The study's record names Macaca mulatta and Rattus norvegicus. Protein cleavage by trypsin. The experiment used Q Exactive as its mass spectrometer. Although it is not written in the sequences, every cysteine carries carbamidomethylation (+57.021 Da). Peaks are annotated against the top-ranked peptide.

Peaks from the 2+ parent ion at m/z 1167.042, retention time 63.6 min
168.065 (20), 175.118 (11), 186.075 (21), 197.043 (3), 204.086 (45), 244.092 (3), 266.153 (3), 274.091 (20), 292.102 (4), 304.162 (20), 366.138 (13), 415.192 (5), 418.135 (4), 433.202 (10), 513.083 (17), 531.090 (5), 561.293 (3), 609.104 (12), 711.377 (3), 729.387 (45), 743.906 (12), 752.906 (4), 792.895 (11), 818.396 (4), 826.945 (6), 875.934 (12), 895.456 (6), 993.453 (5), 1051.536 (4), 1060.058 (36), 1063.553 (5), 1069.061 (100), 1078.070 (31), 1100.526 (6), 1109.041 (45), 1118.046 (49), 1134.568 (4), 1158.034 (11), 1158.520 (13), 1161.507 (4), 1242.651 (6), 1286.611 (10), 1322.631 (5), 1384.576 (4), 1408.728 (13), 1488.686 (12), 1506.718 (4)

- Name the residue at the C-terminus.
  R, that is, arginine.

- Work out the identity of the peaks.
  m/z 1118.046: parent-H3PO4 2+
m/z 729.387: y6
m/z 304.162: y2
m/z 1158.520: parent-NH3 2+
m/z 875.934: y16-H3PO4 2+
m/z 743.906: y14-H3PO4 2+
m/z 792.895: y14 2+
m/z 175.118: y1
m/z 1158.034: parent-H2O 2+
m/z 433.202: y3
m/z 1242.651: b13-H3PO4
m/z 895.456: y8-H3PO4
m/z 1322.631: b13-H2O
m/z 1063.553: y10-H3PO4
m/z 415.192: y3-H2O
m/z 1506.718: b15-H3PO4
m/z 711.377: y6-H2O
m/z 561.293: y4
m/z 244.092: b2

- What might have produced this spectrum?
  * ENAVAPS(ph)PVRAPAPS(ph)PAKEER	99%

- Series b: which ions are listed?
  b2.

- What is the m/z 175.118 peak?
  m/z 175.118 is identified as y1, representing the last residue (R), charge 1+.

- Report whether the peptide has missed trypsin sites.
  2 found, after R10 and K18.

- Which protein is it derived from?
  Paralemmin-1 (PALM, A0A1D5Q535, Macaca mulatta), residues 263 to 283 (other genes whose proteins hold it: 1).